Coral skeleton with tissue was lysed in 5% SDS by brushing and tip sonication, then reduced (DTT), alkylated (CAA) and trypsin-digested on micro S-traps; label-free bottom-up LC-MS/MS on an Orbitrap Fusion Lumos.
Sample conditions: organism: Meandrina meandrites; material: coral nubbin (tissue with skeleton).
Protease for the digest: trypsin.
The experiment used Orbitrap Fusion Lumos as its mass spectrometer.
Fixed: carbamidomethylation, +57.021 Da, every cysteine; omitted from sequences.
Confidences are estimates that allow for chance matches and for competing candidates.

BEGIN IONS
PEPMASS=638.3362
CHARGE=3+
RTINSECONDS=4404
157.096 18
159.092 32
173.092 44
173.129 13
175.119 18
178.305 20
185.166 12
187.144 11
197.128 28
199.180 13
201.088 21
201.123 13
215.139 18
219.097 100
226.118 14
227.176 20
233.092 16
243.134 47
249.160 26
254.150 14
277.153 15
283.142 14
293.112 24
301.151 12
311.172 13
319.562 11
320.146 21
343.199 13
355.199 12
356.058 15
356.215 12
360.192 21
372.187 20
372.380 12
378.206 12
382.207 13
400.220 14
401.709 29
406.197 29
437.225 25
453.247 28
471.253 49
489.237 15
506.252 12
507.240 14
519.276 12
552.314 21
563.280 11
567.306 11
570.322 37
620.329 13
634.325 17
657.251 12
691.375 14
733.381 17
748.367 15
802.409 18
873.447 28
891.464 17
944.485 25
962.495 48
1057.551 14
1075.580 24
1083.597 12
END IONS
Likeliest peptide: VGATAAVYSAAILEYLTAE
Probability correct: 99%
Mods: none | Error: +2.0 ppm | Intensity explained: 45% | Bonds covered: 10 of 18 | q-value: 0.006 | Neutral mass: 1911.987 Da | Cleavage: one end was not made by the enzyme
Explained peaks: 219.097 y2; 320.146 y3; 157.096 b2; 400.220 b5; 471.253 b6; 570.322 b7; 733.381 b8; 891.464 b10; 962.495 b11; 1075.580 b12; 201.088 y2-H2O; 311.172 b4-H2O; 382.207 b5-H2O; 453.247 b6-H2O; 552.314 b7-H2O; 802.409 b9-H2O; 873.447 b10-H2O; 944.485 b11-H2O; 1057.551 b12-H2O; 301.151 int(GATA); 343.199 int(TAAV); 356.215 int(ILE); 406.197 int(LEY)